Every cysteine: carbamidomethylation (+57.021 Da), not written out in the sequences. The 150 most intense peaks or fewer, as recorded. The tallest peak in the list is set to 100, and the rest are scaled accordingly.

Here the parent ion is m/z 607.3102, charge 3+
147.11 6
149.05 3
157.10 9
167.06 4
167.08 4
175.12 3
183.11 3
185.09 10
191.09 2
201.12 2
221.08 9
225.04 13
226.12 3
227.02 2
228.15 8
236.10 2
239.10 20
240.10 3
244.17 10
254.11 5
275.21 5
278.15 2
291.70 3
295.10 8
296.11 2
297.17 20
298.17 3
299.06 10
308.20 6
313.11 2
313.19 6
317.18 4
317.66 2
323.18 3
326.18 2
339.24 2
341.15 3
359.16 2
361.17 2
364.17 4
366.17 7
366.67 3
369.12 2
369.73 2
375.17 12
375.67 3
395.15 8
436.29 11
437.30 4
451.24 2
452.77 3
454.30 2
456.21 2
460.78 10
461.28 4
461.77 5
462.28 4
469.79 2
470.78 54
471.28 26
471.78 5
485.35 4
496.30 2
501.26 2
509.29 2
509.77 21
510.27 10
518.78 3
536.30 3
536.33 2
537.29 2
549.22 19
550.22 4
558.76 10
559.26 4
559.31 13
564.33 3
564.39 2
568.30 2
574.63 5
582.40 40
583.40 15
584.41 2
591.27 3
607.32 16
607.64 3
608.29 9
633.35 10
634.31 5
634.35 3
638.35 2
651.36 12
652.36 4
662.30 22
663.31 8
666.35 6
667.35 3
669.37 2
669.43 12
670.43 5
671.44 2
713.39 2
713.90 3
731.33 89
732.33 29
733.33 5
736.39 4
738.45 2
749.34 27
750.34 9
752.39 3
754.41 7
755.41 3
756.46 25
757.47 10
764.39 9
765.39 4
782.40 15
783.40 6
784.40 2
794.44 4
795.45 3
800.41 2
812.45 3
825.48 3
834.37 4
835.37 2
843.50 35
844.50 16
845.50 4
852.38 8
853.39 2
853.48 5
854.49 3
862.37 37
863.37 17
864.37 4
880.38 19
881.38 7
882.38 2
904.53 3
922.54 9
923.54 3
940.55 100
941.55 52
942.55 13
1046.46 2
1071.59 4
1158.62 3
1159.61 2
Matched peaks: 147.11 [y1 +K], 275.21 [y2 +K], 485.35 [y4 +PI], 582.40 [y5 +P], 291.70 [y5²⁺], 669.43 [y6 +S], 756.46 [y7 +S], 843.50 [y8 +S], 940.55 [y9 +P], 470.78 [y9²⁺], 1071.59 [y10 +M], 536.30 [y10²⁺], 1158.62 [y11 +S], 713.39 [y14²⁺ +PGL], 228.15 [b2 +RA], 395.15 [b3 +S[Phospho]], 549.22 [b5 +PG], 662.30 [b6 +L], 749.34 [b7 +S], 375.17 [b7²⁺], 880.38 [b8 +M], 738.45 [y7-H2O], 369.73 [y7-H2O²⁺], 825.48 [y8-H2O], 922.54 [y9-H2O], 461.77 [y9-H2O²⁺], 297.17 [b3-H3PO4], 451.24 [b5-H3PO4], 564.33 [b6-H3PO4], 651.36 [b7-H3PO4], 731.33 [b7-H2O], 326.18 [b7-H3PO4²⁺], 366.17 [b7-H2O²⁺], 782.40 [b8-H3PO4], 862.37 [b8-H2O], 1046.46 [b10-H2O], 634.31 [a6], 852.38 [a8], 157.10 [int PS-CO], 167.08 [int PS-H2O], 183.11 [int LS-H2O], 185.09 [int PS], 201.12 [int LS], 308.20 [int PPI], 339.24 [int PIK], 359.16 [int PSSS], 436.29 [int PPIK], 456.21 [int PSSSP], 298.17 [b3-H3PO4+i], 366.67 [b7-H2O²⁺+i], 375.67 [b7²⁺+i], 437.30 [int PPIK+i], 462.28 [y9-H2O²⁺+i], 471.28 [y9²⁺+i], 471.78 [y9²⁺+2i], 550.22 [b5+i], 583.40 [y5+i], 584.41 [y5+2i], 652.36 [b7-H3PO4+i], 663.31 [b6+i], 670.43 [y6+i], 671.44 [y6+2i], 713.90 [y14²⁺+i], 732.33 [b7-H2O+i], 733.33 [b7-H2O+2i], 750.34 [b7+i], 757.47 [y7+i], 783.40 [b8-H3PO4+i], 784.40 [b8-H3PO4+2i], 844.50 [y8+i], 845.50 [y8+2i], 853.39 [a8+i], 863.37 [b8-H2O+i], 864.37 [b8-H2O+2i], 881.38 [b8+i], 882.38 [b8+2i], 923.54 [y9-H2O+i], 941.55 [y9+i], 942.55 [y9+2i], 1159.61 [y11+i]
Assignment: RAS[Phospho]PGLSMPSSSPPIKK
Match probability: 99%
Modified residues: phosphorylation on S3 | Molecular formula: C75H131N22O26PS | Precursor mass error: +1.3 ppm | Matched intensity: 73% | Bonds covered: 13 of 16 | Precursor neutral mass: 1818.909 Da | Order not fixed by the main ion series: R1-A2, P4-G5, P14-I15

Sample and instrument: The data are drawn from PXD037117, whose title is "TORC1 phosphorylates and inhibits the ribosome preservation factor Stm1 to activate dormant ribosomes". Species in the dataset: Saccharomyces cerevisiae and Homo sapiens. Experimental condition: extract: phosphopeptides (Fe(III)-IMAC enrichment). Instrument for these spectra: Orbitrap Fusion Lumos.